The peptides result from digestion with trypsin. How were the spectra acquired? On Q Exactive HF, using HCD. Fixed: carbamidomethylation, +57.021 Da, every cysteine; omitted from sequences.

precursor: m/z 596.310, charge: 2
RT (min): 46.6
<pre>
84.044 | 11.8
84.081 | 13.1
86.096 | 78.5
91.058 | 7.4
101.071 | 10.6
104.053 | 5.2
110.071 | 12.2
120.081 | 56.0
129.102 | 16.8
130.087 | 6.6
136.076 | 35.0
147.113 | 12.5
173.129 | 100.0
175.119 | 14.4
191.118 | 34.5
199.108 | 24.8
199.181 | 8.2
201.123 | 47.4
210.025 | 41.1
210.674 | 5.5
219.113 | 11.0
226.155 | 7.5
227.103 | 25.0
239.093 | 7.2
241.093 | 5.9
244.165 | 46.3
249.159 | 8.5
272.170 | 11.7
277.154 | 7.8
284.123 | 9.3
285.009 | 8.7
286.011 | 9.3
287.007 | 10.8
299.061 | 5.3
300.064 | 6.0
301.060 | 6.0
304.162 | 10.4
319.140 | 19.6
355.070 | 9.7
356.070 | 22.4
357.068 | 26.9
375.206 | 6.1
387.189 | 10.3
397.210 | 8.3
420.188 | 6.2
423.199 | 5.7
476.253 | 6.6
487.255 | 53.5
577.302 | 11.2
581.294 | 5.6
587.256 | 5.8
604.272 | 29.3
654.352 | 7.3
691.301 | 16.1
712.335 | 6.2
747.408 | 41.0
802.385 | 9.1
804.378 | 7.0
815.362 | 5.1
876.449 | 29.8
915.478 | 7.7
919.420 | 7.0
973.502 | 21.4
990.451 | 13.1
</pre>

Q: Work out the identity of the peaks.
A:
147.113 y1
244.165 y2
375.206 y3
476.253 y4
577.302 y5
747.408 y7
876.449 y8
973.502 y9
487.255 y9++
219.113 b2
129.102 y1-H2O
130.087 y1-NH3
226.155 y2-H2O
191.118 a2
284.123 int(PEG)
397.210 int(PEGL)
84.044 Imm-E-H2O
84.081 Imm-K-NH3
86.096 Imm-L/I
104.053 Imm-M
120.081 Imm-F

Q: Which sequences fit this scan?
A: FAPEGLTTMPK
Assignment confidence: 99%

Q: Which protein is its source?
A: Inter-alpha-trypsin inhibitor heavy chain H4 (ITIH4, Q14624), residues 263 to 273.

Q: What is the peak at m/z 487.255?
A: The ion observed at m/z 487.255 is y9++. It represents the last 9 residues (PEGLTTMPK), charge 2+.

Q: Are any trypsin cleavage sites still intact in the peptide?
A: No.

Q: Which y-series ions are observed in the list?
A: y1, y2, y3, y4, y5, y7, y8 and y9.